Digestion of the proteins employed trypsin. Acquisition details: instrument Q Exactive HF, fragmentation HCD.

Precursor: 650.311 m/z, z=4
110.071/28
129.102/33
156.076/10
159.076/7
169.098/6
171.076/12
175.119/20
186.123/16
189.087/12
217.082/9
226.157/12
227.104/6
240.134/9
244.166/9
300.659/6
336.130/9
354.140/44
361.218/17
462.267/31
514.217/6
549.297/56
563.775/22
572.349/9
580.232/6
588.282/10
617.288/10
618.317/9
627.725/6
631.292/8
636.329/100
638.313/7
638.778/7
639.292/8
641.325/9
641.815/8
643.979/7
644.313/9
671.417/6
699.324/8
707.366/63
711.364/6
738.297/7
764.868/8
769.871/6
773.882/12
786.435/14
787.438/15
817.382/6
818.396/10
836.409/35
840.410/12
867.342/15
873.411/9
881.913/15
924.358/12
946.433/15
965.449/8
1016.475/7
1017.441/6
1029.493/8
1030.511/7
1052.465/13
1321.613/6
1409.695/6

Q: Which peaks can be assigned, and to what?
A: 175.119 y1 +R, 361.218 y3 +SV, 462.267 y4 +T, 549.297 y5 +S, 636.329 y6 +S, 707.366 y7 +A, 836.409 y8 +E, 965.449 y9 +E, 1321.613 y13, 217.082 b2 +TD, 354.140 b3 +H, 580.232 b5 +PE, 738.297 b7 +TG, 867.342 b8 +E, 924.358 b9 +G, 1052.465 b10 +K, 773.882 b15^2, 817.382 b16^2 +S, 881.913 b17^2 +E, 588.282 b17^3, 946.433 b18^2 +E, 631.292 b18^3, 618.317 y6-18, 818.396 y8-18, 336.130 b3-18, 764.868 b15-18^2, 1016.475 b20-18^2, 189.087 a2, 159.076 int TG, 169.098 int PA, 186.123 int GK, 226.157 int KP, 227.104 int PE, 110.071 imm H

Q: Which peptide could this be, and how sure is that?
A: TDHPETGEGKPKPATSEEASSTSVR (0.99)

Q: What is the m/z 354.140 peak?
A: m/z 354.140 is labelled b3, which refers to the first 3 residues (TDH), charge 1+.

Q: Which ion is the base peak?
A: The ion y6 accounts for m/z 636.329: the last 6 residues (SSTSVR), charge 1+.

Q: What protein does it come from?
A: MICOS complex subunit MIC60 (IMMT, F1MXX0), residues 160 to 184.